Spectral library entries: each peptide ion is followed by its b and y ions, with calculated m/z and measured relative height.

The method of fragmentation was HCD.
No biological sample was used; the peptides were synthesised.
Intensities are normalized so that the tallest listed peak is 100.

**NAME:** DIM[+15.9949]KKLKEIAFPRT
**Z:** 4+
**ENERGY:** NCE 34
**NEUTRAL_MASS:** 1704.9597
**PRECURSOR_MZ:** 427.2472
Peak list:
120.066	2 (y1)
187.113	10 (y3++)
229.118	6 (b2)
260.648	2 (y4++)
276.167	4 (y2)
373.219	100 (y3)
376.154	2 (b3)
437.265	2 (b7++)
444.278	2 (y11+++)
493.290	3 (y12+++)
501.786	3 (b8++)
520.288	18 (y4)
537.819	2 (y9++)
558.328	3 (b9++)
591.325	8 (y5)
593.847	11 (b10++)

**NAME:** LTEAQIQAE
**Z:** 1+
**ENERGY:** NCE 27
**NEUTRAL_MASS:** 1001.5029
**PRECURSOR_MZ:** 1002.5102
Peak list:
148.060	2 (y1)
215.139	9 (b2)
219.098	2 (y2)
344.182	13 (b3)
347.156	17 (y3)
415.219	27 (b4)
460.240	14 (y4)
543.277	100 (b5)
588.299	10 (y5)
656.361	78 (b6)
659.336	4 (y6)
784.420	32 (b7)
855.457	29 (b8)

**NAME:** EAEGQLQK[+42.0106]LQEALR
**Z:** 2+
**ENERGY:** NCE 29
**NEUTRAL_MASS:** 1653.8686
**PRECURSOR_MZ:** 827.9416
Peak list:
175.119	32 (y1)
201.087	21 (b2)
288.203	23 (y2)
330.130	12 (b3)
359.240	40 (y3)
387.151	4 (b4)
450.269	1 (y7++)
488.283	47 (y4)
514.298	5 (y8++)
515.210	16 (b5)
570.840	8 (y9++)
616.341	79 (y5)
628.294	14 (b6)
634.870	2 (y10++)
663.380	5 (y11++)
727.902	4 (y12++)
729.425	87 (y6)
756.352	6 (b7)
899.531	89 (y7)
926.458	7 (b8)
1027.589	100 (y8)
1039.542	5 (b9)
1140.674	68 (y9)
1167.600	2 (b10)
1268.732	8 (y10)
1325.754	20 (y11)
1454.796	4 (y12)

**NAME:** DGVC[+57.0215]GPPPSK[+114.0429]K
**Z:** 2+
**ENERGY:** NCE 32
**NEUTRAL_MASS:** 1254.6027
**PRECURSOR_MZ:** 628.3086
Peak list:
147.113	8 (y1)
173.056	6 (b2)
272.124	17 (b3)
384.224	37 (y6++)
389.251	5 (y2)
432.155	8 (b4)
476.283	7 (y3)
489.176	9 (b5)
492.750	33 (y8++)
542.284	6 (y9++)
570.795	6 (y10++)
573.336	30 (y4)
586.229	5 (b6)
670.388	59 (y5)
767.441	98 (y6)
824.462	100 (y7)
984.493	36 (y8)

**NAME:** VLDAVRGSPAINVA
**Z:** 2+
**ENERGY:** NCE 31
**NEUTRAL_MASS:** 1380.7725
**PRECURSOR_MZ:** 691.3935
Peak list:
189.123	26 (y2)
213.160	29 (b2)
303.166	9 (y3)
328.187	13 (b3)
399.224	8 (b4)
399.727	3 (b8++)
416.250	2 (y4)
448.253	4 (b9++)
483.772	25 (b10++)
540.314	13 (b11++)
584.340	7 (y6)
597.336	17 (b12++)
646.870	25 (b13++)
654.393	7 (b6)
711.415	2 (b7)
798.447	41 (b8)
884.495	4 (y9)
966.537	100 (b10)
1079.621	69 (b11)
1169.627	7 (y12)
1193.664	66 (b12)

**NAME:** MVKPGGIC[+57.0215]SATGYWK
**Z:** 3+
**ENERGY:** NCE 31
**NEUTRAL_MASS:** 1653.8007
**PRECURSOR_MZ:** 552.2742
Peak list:
147.113	27 (y1)
231.116	31 (b2)
327.666	6 (y5++)
333.192	51 (y2)
342.199	6 (b7++)
359.211	4 (b3)
422.214	5 (b8++)
465.730	2 (b9++)
486.716	15 (y8++)
496.255	15 (y3)
513.285	4 (b5)
553.277	46 (y4)
570.307	31 (b6)
648.806	72 (y12++)
654.325	73 (y5)
683.391	36 (b7)
712.853	100 (y13++)
725.362	48 (y6)
762.387	36 (y14++)
812.394	93 (y7)
843.422	8 (b8)
930.454	5 (b9)
972.424	49 (y8)
1199.551	7 (y11)
1296.604	19 (y12)

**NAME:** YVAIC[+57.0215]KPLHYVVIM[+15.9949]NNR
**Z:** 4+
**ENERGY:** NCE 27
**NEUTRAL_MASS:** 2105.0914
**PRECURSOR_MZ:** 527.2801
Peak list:
175.119	13 (y1)
263.139	43 (b2)
275.624	8 (y4++)
332.166	11 (y5++)
334.176	18 (b3)
403.205	43 (y3)
448.909	12 (b11+++)
541.794	40 (b9++)
550.240	59 (y4)
591.648	9 (y14+++)
615.327	100 (y15+++)
623.326	24 (b10++)
637.837	8 (y10++)
648.350	38 (y16+++)
663.324	43 (y5)
672.860	44 (b11++)
686.364	19 (y11++)
722.394	41 (b12++)
750.411	8 (y12++)
762.393	38 (y6)
778.937	14 (b13++)
830.427	37 (y13++)
861.461	13 (y7)

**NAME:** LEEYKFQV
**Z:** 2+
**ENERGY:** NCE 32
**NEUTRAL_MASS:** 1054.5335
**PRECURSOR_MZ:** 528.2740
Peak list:
118.086	25 (y1)
243.134	100 (b2)
246.145	9 (y2)
372.177	14 (b3)
393.213	14 (y3)
521.308	35 (y4)
535.240	6 (b4)
684.372	38 (y5)
810.403	6 (b6)
813.414	52 (y6)
942.457	31 (y7)